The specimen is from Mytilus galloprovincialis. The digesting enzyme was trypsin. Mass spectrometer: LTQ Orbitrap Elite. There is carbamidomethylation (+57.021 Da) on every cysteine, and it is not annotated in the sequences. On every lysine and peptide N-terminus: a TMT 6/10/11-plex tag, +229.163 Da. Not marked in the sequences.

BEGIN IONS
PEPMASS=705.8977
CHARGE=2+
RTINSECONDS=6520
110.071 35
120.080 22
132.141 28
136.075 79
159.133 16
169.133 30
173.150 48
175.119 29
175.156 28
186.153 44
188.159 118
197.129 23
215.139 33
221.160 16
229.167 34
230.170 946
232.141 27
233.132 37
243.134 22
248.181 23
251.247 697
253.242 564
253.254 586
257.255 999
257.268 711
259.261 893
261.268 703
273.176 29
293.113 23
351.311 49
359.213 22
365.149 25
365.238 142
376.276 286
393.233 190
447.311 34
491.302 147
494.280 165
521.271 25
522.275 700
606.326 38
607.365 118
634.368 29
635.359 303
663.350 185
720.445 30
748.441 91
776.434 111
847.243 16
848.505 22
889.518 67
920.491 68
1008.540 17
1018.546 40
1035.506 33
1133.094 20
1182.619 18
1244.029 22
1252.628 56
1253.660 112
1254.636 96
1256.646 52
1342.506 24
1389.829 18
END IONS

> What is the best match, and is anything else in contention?
YEIIGDDK (confidence 99%)

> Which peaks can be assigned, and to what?
imm(Y) = 136.08, tag ion = 230.17, a1 = 365.24, y1 = 376.28, b1 = 393.23, y2 = 491.30, a2 = 494.28, b2 = 522.28, y3 = 606.33, a3 = 607.37, b3 = 635.36, y4 = 663.35, a4 = 720.45, b4 = 748.44, y5 = 776.43, y6 = 889.52, b6 = 920.49